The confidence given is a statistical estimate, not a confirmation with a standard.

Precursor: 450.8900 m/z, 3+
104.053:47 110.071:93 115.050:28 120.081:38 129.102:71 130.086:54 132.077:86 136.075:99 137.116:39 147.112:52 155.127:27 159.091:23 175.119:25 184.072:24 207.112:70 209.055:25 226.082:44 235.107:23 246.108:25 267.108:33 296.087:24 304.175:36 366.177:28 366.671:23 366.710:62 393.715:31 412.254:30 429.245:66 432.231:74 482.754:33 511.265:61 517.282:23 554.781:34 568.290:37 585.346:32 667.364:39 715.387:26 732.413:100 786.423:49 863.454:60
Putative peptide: NQSGTMFRPGQK, 0.99
Modifications: none | Mass error: -2.1 ppm | Matched intensity: 51% | Protein match: Peroxisomal ATPase PEX1 (PEX1, O43933) | Position in protein: 1268-1279 | Measured neutral mass: 1349.648 Da
Fragment assignments: 104.053 immonium M, 120.081 immonium F, 129.102 y1-H2O, 130.086 y1-NH3, 147.112 y1, 226.082 b2-NH3, 246.108 internal SGT, 304.175 internal FR, 366.710 y6^2+, 429.245 y4, 432.231 y7^2+, 482.754 y8^2+, 511.265 y9^2+, 554.781 y10^2+, 585.346 y5, 715.387 y6-NH3, 732.413 y6, 863.454 y7

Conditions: Source organism: Homo sapiens. Conditions of this sample: strain: HEK293; material: cells; extract: total proteome; method: SILAC labelling; fraction: 03. Proteolysis: trypsin. Fragmentation method: HCD.